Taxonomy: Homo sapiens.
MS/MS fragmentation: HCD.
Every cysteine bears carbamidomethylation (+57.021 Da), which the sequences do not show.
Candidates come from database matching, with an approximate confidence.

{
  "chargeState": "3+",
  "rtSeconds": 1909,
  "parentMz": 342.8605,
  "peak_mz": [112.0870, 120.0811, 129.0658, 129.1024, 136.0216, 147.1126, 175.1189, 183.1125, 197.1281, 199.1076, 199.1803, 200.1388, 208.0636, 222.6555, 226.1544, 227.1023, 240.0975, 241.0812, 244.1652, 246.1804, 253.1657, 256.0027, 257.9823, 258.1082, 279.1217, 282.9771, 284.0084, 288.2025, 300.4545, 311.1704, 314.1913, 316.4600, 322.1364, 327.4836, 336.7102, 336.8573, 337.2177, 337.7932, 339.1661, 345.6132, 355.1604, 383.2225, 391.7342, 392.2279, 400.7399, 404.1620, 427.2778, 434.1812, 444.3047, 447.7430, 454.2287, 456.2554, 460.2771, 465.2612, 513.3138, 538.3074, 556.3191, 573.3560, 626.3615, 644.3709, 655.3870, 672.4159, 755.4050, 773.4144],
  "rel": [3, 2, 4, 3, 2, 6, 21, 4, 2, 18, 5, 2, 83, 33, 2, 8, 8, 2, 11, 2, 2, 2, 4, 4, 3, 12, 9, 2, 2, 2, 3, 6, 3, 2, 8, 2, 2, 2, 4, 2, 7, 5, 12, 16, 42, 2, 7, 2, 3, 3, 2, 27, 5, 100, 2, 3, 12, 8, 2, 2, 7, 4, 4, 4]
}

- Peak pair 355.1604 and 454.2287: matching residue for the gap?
  The distance between the peaks is 99.0683, which fits the residue mass of valine (V), 99.0684.

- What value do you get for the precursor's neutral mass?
  That works out to 1025.560 Da: (m/z − 1.00728) × 3.

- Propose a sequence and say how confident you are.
  #1 PEQVELRR (99%)

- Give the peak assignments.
  m/z 112.0870: R-NH3 immonium
m/z 175.1189: y1
m/z 199.1076: a2
m/z 222.6555: y3++
m/z 227.1023: b2
m/z 240.0975: int(EQ-H2O)
m/z 258.1082: int(EQ)
m/z 314.1913: y2-NH3
m/z 336.7102: y5++
m/z 336.8573: p-H2O+++
m/z 355.1604: b3
m/z 391.7342: y6-H2O++
m/z 392.2279: y6-NH3++
m/z 400.7399: y6++
m/z 427.2778: y3-NH3
m/z 444.3047: y3
m/z 454.2287: b4
m/z 456.2554: y7-H2O++
m/z 465.2612: y7++
m/z 556.3191: y4-NH3
m/z 655.3870: y5-NH3
m/z 672.4159: y5

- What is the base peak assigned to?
  What appears at m/z 465.2612 is y7++, namely the last 7 residues (EQVELRR), charge 2+.

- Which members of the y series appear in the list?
  y1, y3, y5, y6 and y7.

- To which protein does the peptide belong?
  Patatin-like phospholipase domain-containing protein 2 (PNPLA2, Q96AD5), residues 394 to 401.